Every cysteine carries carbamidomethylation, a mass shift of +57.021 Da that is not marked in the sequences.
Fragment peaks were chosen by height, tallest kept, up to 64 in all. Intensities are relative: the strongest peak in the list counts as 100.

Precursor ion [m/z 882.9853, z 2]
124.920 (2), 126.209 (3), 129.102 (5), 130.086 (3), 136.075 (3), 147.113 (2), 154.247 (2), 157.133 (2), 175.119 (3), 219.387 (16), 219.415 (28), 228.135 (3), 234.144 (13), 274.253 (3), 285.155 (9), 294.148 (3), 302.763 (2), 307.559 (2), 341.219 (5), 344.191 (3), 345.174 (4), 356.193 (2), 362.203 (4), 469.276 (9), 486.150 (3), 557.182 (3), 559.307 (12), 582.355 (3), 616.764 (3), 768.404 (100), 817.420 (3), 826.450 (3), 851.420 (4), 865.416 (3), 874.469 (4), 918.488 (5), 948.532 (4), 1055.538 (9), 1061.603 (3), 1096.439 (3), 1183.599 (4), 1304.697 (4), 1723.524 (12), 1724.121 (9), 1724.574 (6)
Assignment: IAK[+27.9949]QLQHTLNEVQSK
Confidence: 0.85
Could also be: [+27.9949]-IAKQLQHTLNEVQSK, 0.05
The fragments leave the site open.
Calculated mass: 1763.9530 Da | Precursor error: +1.7 ppm | Cleavages seen: 12 of 14 | Precursor neutral mass: 1763.956 Da | Stretches of unproven order: A2-K3, N10-E11
Assignments, assuming the first:
124.920 2 ?
126.209 3 ?
129.102 5 y1-18
130.086 3 y1-17
136.075 3 ?
147.113 2 y1
154.247 2 ?
157.133 2 a2
175.119 3 ?
219.387 16 ?
219.415 28 ?
228.135 3 ?
234.144 13 y2
274.253 3 ?
285.155 9 ?
294.148 3 ?
302.763 2 ?
307.559 2 ?
341.219 5 b3
344.191 3 y3-18
345.174 4 y3-17
356.193 2 internal-AK[+27.9949]Q
362.203 4 y3
469.276 9 b4
486.150 3 ?
557.182 3 ?
559.307 12 ?
582.355 3 b5
616.764 3 ?
768.404 100 ?
817.420 3 y14-18^2
826.450 3 y14^2
851.420 4 ?
865.416 3 ?
874.469 4 p-17^2
918.488 5 y8
948.532 4 b8
1055.538 9 y9
1061.603 3 b9
1096.439 3 ?
1183.599 4 y10
1304.697 4 b11
1723.524 12 ?
1724.121 9 ?
1724.574 6 ?

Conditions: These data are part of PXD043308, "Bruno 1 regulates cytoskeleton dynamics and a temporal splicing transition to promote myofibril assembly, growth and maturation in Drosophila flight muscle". The sample was taken from Drosophila melanogaster. Conditions of this sample: material: flight muscle. Digestion was done with trypsin. Fragmentation by HCD; spectra measured on Q Exactive HF.